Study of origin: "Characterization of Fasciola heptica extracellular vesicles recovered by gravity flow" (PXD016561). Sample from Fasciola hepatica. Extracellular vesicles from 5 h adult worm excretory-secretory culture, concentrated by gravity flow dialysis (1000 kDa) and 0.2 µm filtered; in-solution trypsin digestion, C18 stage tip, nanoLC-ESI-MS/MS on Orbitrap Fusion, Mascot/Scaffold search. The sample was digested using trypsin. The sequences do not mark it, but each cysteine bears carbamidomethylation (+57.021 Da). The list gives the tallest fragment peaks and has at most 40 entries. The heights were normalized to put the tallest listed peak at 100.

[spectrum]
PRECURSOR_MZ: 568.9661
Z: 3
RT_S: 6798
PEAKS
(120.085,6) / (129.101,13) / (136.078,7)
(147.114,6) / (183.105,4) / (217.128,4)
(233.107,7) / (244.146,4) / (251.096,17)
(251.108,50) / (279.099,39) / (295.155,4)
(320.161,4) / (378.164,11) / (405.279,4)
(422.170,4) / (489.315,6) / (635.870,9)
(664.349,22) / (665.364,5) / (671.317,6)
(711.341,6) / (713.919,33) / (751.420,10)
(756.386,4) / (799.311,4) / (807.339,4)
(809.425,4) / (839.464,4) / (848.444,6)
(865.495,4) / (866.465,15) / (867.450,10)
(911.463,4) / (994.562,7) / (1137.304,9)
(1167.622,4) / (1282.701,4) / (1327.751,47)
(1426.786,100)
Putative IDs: {"DYVGYIKDYVQTIK": "90%"}
Chemical formula: C80H121N17O24 | Share of listed intensity explained: 64% | Protein match: Translationally controlled tumor-associated (D915_011226, A0A2H1BU68) | Taxon: Fasciola hepatica | Observed mass: 1703.876 Da
Fragment assignments: 129.101 y1-H2O, 136.078 imm Y, 147.114 y1, 251.108 a2, 279.099 b2, 320.161 int YVG, 378.164 b3, 489.315 y4, 635.870 y10²⁺, 711.341 b6, 848.444 y7-H2O, 866.465 y7, 994.562 y8, 1327.751 y11, 1426.786 y12